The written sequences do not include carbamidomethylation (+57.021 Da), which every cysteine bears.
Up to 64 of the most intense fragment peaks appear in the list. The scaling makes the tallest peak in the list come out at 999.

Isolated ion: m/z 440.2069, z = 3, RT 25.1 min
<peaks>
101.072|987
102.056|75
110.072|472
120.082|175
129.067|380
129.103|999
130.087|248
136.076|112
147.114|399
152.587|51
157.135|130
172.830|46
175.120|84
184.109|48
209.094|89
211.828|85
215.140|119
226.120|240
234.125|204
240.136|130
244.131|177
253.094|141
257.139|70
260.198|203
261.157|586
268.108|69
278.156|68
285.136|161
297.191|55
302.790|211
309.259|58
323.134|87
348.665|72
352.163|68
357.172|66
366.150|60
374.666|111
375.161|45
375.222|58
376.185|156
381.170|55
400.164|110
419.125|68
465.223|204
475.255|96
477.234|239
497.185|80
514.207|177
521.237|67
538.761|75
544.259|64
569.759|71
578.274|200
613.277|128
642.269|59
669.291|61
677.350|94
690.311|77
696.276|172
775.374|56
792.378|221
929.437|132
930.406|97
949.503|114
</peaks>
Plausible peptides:
* GANFHDVTTDNK, very high
Modified residues: none; Molecular formula: C55H83N17O21; Theoretical neutral mass: 1317.5949 Da; Bonds covered: 9 of 11; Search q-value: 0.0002; Order not fixed by the main ion series: G1-A2, V7-T8
Peaks accounted for: 101.072: a2 | 110.072: imm H | 120.082: imm F | 129.067: b2 | 129.103: y1-H2O | 130.087: y1-NH3 | 147.114: y1 | 244.131: y2-NH3 | 253.094: int HD | 257.139: int FH-CO | 261.157: y2 | 285.136: int FH | 352.163: int HDV | 376.185: y3 | 400.164: int FHD | 465.223: y8²⁺ | 477.234: y4 | 514.207: int NFHD | 538.761: y9²⁺ | 642.269: b6 | 677.350: y6 | 792.378: y7 | 929.437: y8

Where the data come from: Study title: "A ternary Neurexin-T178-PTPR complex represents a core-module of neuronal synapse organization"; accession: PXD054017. The study covers Mus musculus and Rattus norvegicus. enzyme=trypsin. Fragmentation | HCD.